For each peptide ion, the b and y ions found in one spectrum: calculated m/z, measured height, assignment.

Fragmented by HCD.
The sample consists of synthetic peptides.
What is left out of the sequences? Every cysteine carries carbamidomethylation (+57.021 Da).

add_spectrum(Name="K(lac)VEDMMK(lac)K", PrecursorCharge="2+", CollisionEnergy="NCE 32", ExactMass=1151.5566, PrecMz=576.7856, peaks={147.113: (19, "y1"), 272.634: (1, "b4++"), 300.192: (30, "b2"), 305.159: (1, "y4++"), 338.155: (1, "b5++"), 347.229: (39, "y2"), 429.234: (11, "b3"), 478.269: (15, "y3"), 544.261: (7, "b4"), 609.310: (20, "y4"), 675.302: (4, "b5"), 724.337: (22, "y5"), 806.342: (4, "b6"), 853.379: (100, "y6"), 952.448: (27, "y7"), 1006.458: (1, "b7")})

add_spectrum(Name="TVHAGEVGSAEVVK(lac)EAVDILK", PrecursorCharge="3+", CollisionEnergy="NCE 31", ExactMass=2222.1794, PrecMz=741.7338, peaks={147.113: (43, "y1"), 201.123: (15, "b2"), 260.197: (41, "y2"), 338.182: (8, "b3"), 373.281: (20, "y3"), 376.190: (4, "b8++"), 409.219: (15, "b4"), 455.225: (16, "b10++"), 488.308: (33, "y4"), 494.290: (25, "y8++"), 519.746: (19, "b11++"), 543.824: (7, "y9++"), 587.376: (21, "y5"), 595.283: (30, "b6"), 618.815: (7, "b13++"), 658.413: (39, "y6"), 694.352: (29, "b7"), 718.873: (3, "b14++"), 751.373: (12, "b8"), 787.456: (100, "y7"), 838.405: (21, "b9"), 868.447: (3, "b17++"), 909.442: (30, "b10"), 925.960: (2, "b18++"), 987.572: (61, "y8"), 1038.485: (72, "b11"), 1086.641: (37, "y9"), 1137.553: (34, "b12"), 1185.709: (19, "y10"), 1236.622: (31, "b13"), 1385.789: (3, "y12"), 1636.818: (1, "b16")})

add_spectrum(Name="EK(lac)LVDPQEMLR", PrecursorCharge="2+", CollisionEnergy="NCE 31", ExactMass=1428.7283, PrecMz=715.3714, peaks={175.119: (34, "y1"), 288.203: (5, "y2"), 330.166: (34, "b2"), 387.202: (6, "y6++"), 419.243: (3, "y3"), 443.250: (13, "b3"), 444.716: (4, "y7++"), 542.318: (1, "b4"), 548.286: (2, "y4"), 657.345: (3, "b5"), 676.345: (3, "y5"), 754.398: (1, "b6"), 773.397: (100, "y6"), 888.424: (39, "y7"), 987.493: (33, "y8"), 1100.577: (35, "y9")})

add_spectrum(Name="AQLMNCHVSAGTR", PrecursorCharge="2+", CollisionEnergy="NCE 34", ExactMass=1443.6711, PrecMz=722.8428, peaks={175.119: (12, "y1"), 200.103: (100, "b2"), 313.187: (36, "b3"), 333.188: (12, "y3"), 364.196: (5, "y7++"), 404.225: (15, "y4"), 491.257: (57, "y5"), 501.233: (10, "y9++"), 566.753: (21, "y10++"), 590.326: (38, "y6"), 623.295: (23, "y11++"), 727.385: (33, "y7"), 855.360: (6, "b7"), 887.415: (40, "y8"), 954.428: (3, "b8"), 1001.458: (68, "y9"), 1132.499: (54, "y10"), 1245.583: (47, "y11")})

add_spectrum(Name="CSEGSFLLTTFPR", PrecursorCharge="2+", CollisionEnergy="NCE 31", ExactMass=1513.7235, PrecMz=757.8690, peaks={175.119: (18, "y1"), 248.070: (64, "b2"), 272.172: (52, "y2"), 377.113: (31, "b3"), 419.240: (26, "y3"), 434.134: (11, "b4"), 497.790: (1, "y8++"), 520.288: (41, "y4"), 521.166: (6, "b5"), 541.306: (1, "y9++"), 621.336: (100, "y5"), 668.234: (2, "b6"), 734.420: (92, "y6"), 781.319: (4, "b7"), 847.504: (83, "y7"), 894.403: (1, "b8"), 994.572: (65, "y8"), 995.450: (1, "b9"), 1081.604: (37, "y9"), 1138.625: (92, "y10"), 1243.566: (1, "b11"), 1267.668: (57, "y11"), 1354.700: (15, "y12")})

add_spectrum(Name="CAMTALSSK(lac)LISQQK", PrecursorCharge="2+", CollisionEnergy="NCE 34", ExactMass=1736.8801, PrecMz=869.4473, peaks={147.113: (13, "y1"), 275.171: (16, "y2"), 403.230: (11, "y3"), 490.262: (100, "y4"), 603.346: (39, "y5"), 688.393: (2, "y12++"), 716.430: (23, "y6"), 916.546: (19, "y7"), 1003.578: (33, "y8"), 1022.465: (8, "b9"), 1090.610: (83, "y9"), 1203.694: (61, "y10"), 1274.731: (38, "y11"), 1375.779: (33, "y12"), 1506.820: (19, "y13")})

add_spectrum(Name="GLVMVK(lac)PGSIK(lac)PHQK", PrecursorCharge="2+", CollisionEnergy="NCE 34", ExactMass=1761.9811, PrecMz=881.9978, peaks={147.113: (4, "y1"), 171.113: (8, "b2"), 270.181: (41, "b3"), 275.171: (9, "y2"), 401.222: (21, "b4"), 412.230: (8, "y3"), 455.261: (3, "y7++"), 500.290: (9, "b5"), 509.283: (55, "y4"), 532.298: (5, "y9++"), 632.356: (6, "y10++"), 700.406: (4, "b6"), 709.399: (10, "y5"), 822.483: (3, "y6"), 909.515: (3, "y7"), 966.537: (8, "y8"), 1063.589: (100, "y9"), 1263.706: (21, "y10"), 1362.774: (6, "y11"), 1493.814: (4, "y12")})

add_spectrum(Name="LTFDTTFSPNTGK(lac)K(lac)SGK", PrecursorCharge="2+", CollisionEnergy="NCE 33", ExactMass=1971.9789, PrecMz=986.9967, peaks={147.113: (5, "y1"), 204.134: (10, "y2"), 215.139: (20, "b2"), 291.166: (21, "y3"), 362.207: (3, "b3"), 477.234: (6, "b4"), 491.282: (27, "y4"), 530.785: (4, "y9++"), 574.301: (2, "y10++"), 578.282: (5, "b5"), 679.330: (4, "b6"), 691.398: (10, "y5"), 748.420: (19, "y6"), 849.468: (19, "y7"), 963.511: (10, "y8"), 1060.563: (100, "y9"), 1147.595: (68, "y10"), 1294.664: (30, "y11"), 1395.711: (14, "y12"), 1496.759: (7, "y13"), 1611.786: (5, "y14")})

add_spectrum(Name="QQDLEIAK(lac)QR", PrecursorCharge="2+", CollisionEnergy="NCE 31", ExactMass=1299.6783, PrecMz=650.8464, peaks={175.119: (100, "y1"), 257.124: (10, "b2"), 303.178: (10, "y2"), 499.761: (3, "b8++"), 503.294: (6, "y3"), 563.791: (1, "b9++"), 574.331: (25, "y4"), 586.817: (5, "y9++"), 687.415: (24, "y5"), 727.362: (5, "b6"), 816.457: (17, "y6"), 929.541: (7, "y7"), 998.515: (1, "b8"), 1044.568: (23, "y8"), 1126.574: (2, "b9"), 1172.627: (3, "y9")})

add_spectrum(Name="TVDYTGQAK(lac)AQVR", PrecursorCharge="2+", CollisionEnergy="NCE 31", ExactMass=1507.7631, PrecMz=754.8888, peaks={175.119: (42, "y1"), 201.123: (63, "b2"), 274.187: (9, "y2"), 316.150: (80, "b3"), 402.246: (15, "y3"), 436.751: (3, "y7++"), 473.283: (36, "y4"), 479.214: (9, "b4"), 515.786: (3, "y9++"), 580.261: (1, "b5"), 618.299: (1, "b11++"), 673.399: (33, "y5"), 704.365: (1, "y12++"), 744.436: (44, "y6"), 872.495: (13, "y7"), 929.516: (100, "y8"), 1030.564: (79, "y9"), 1193.627: (22, "y10"), 1308.654: (50, "y11")})

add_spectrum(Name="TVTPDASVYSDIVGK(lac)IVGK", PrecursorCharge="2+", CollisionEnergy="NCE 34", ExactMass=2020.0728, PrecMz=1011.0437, peaks={147.113: (32, "y1"), 201.123: (100, "b2"), 204.134: (47, "y2"), 302.171: (37, "b3"), 303.203: (37, "y3"), 416.287: (33, "y4"), 616.403: (12, "y5"), 673.424: (75, "y6"), 772.493: (29, "y7"), 885.577: (21, "y8"), 1000.604: (34, "y9"), 1087.636: (58, "y10"), 1250.699: (96, "y11"), 1349.767: (33, "y12"), 1436.800: (30, "y13"), 1507.837: (16, "y14"), 1719.916: (31, "y16")})